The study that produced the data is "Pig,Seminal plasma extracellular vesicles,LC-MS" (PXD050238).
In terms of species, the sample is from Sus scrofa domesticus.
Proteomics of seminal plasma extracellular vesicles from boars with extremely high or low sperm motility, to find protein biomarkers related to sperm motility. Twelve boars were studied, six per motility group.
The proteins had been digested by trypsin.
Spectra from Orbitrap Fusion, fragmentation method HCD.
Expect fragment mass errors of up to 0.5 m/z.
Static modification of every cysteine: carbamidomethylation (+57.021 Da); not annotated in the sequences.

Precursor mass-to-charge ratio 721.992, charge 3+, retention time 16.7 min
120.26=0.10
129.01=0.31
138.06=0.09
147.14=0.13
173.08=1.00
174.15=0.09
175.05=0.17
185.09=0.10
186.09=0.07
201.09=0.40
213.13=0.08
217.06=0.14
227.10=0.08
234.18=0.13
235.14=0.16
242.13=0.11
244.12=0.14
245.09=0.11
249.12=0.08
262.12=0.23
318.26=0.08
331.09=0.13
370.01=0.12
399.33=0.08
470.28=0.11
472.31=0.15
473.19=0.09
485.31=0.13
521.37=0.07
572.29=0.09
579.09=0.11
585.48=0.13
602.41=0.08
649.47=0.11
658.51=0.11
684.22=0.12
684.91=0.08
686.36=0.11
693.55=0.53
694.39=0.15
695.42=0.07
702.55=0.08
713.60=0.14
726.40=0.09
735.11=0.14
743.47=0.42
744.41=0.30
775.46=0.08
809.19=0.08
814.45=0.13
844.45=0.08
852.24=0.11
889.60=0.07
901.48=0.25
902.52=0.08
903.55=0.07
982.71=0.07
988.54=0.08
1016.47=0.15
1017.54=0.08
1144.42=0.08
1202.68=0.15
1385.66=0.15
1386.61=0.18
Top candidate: TVFNSETPSGQN(deam)SAGTDASHR [highly likely]
Cleavages seen: 13 of 20; Measured neutral mass: 2162.954 Da; Residues whose order the peaks leave open: T1-V2, F3-N4, S5-T7, P8-G10, S19-H20
Fragment assignments: 175.05 is y1; 399.33 is y3; 470.28 is y4; 585.48 is y5; 686.36 is y6; 743.47 is y7; 814.45 is y8; 901.48 is y9; 1016.47 is y10; 1144.42 is y11; 1385.66 is y14; 693.55 is y14(2+); 852.24 is y17(2+); 982.71 is y19(2+); 201.09 is b2; 726.40 is y7-17; 735.11 is y15-18(2+); 702.55 is b14-18(2+); 173.08 is a2; 521.37 is a5; 120.26 is imm. F; 902.52 is y9 13C; 1017.54 is y10 13C